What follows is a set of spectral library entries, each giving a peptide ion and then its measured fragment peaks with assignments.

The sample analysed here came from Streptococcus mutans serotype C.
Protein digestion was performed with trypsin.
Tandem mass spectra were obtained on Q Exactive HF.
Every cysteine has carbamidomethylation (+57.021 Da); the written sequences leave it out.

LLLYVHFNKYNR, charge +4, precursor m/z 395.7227
110.071 35 H immonium
119.049 11
120.080 10 F immonium
129.102 27
130.086 13
136.076 100 Y immonium
143.118 40
147.112 10
175.118 16 y1+
199.181 80 a2+
201.123 16
217.325 49
217.351 25
229.117 10
237.136 11
249.159 14
303.660 30
342.203 10
447.713 10
452.223 9 y3+
482.248 21
489.747 52 y7++
507.806 17
526.259 14
532.210 33
539.274 9 y8++
550.216 15
557.343 10
694.358 27 y5+
841.425 46 y6+
978.484 10 y7+
How sure: 99%

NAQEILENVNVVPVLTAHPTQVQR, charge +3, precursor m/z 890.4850
186.087 5 b2+
186.123 5 internal NV-CO
197.128 3 internal VP
200.103 3 internal AQ
214.118 12 internal NV
241.082 2
243.133 3 internal EI
244.092 2 internal EN
258.108 11 internal QE
297.119 4 b3-NH3+
310.212 2 internal PVL
313.187 8 internal VNV
314.146 15 b3+
328.161 4 internal NVN
329.143 3 internal AQE
339.130 3
343.160 2 internal ENV
354.167 2
357.181 4
371.193 5 internal QEI
410.199 2
426.161 6 b4-NH3+
427.228 7 internal NVNV
442.227 2 internal AQEI
443.188 22 b4+
456.244 2 internal LENV
457.197 2
511.250 3
526.296 2
528.276 3 a5+
538.261 4 b5-H2O+
539.246 8 b5-NH3+
556.272 12 b5+
570.283 2
575.821 2 y10++
619.358 3 internal PVLTAH
624.334 2
638.312 2
652.329 5 b6-NH3+
655.336 2
669.357 7 b6+
673.880 20 y12++
723.415 7 y13++
728.404 25 y6+
751.399 2
768.427 3
829.971 4 y15++
865.464 11 y7+
879.510 2 y16++
880.001 2
936.505 8 y8+
1001.047 2 y18++
1011.522 2
1037.549 11 y9+
1057.588 3 y19++
1150.631 8 y10+
1249.703 3 y11+
1328.740 2 y12-H2O+
1329.729 4 y12-NH3+
1346.753 100 y12+
1445.822 19 y13+
1455.814 2
1544.888 3 y14+
1658.933 6 y15+
How sure: 99%